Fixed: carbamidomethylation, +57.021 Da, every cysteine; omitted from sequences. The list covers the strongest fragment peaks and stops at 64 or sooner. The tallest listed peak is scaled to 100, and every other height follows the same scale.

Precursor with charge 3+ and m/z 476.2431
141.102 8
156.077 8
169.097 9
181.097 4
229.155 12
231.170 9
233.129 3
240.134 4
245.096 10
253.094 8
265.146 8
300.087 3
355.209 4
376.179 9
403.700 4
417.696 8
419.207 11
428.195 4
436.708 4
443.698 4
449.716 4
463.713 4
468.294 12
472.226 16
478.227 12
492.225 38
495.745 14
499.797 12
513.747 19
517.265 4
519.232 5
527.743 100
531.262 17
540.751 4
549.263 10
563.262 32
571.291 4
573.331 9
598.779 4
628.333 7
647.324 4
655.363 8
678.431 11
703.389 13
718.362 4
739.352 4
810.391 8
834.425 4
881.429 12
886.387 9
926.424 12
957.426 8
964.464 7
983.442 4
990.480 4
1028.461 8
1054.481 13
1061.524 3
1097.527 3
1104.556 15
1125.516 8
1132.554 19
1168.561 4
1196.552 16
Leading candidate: APM[+15.9949]YYRGAQAAIV
Estimated confidence: 99%
Modifications: oxidation on M3
Error: -0.0 ppm
Explained intensity: 39%
Residues whose order the peaks leave open: A1-P2, M3-G7, I12-V13
Annotation:
| m/z | ion |
|---|---|
| 141.102 | a(2) |
| 169.097 | b(2) |
| 231.170 | y(2) |
| 428.195 | b(7)^2 |
| 463.713 | b(8)^2 |
| 519.232 | b(9)-NH3^2 |
| 527.743 | b(9)^2 |
| 563.262 | b(10)^2 |
| 598.779 | b(11)^2 |
| 926.424 | b(8) |
| 990.480 | b(9)-CH4SO |
| 1054.481 | b(9) |
| 1061.524 | b(10)-CH4SO |
| 1097.527 | a(10) |
| 1125.516 | b(10) |
| 1132.554 | b(11)-CH4SO |
| 1168.561 | a(11) |
| 1196.552 | b(11) |

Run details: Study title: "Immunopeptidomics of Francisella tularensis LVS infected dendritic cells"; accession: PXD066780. No protease step here; the peptides were measured undigested. Spectra from Q Exactive.